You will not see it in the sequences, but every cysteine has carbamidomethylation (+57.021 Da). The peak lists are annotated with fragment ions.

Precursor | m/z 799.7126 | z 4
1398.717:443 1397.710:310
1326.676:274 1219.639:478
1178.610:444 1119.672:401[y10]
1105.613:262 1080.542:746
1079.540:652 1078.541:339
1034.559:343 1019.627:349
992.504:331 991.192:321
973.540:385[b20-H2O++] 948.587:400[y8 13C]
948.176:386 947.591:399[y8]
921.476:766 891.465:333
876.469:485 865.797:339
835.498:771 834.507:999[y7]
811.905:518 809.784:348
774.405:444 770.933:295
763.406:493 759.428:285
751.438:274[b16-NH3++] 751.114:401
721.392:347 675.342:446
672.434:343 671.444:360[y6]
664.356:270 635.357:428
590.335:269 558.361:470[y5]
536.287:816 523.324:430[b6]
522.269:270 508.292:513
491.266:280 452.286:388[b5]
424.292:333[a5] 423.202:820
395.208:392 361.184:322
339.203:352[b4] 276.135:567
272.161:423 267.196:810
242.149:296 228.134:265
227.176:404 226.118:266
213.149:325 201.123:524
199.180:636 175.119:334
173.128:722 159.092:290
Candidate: LGPALATGN(+0.98)TIVLKPAEQTSLTALYIAQLVK 40% / LGPALATGNTIVLKPAEQ(+0.98)TSLTALYIAQLVK 35%
Localization is not certain.
Measured neutral mass: 3194.821 Da

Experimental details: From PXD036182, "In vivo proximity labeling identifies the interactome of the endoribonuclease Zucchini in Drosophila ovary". The sample originates from Drosophila melanogaster. Conditions of this sample: material: ovary; genotype: transgenic Zucchini-TurboID; treatment: bait: Zucchini-TurboID; extract: streptavidin-enriched biotinylated peptides. Peptides were produced with trypsin as the protease. MS/MS on Orbitrap Eclipse, fragmentation by HCD.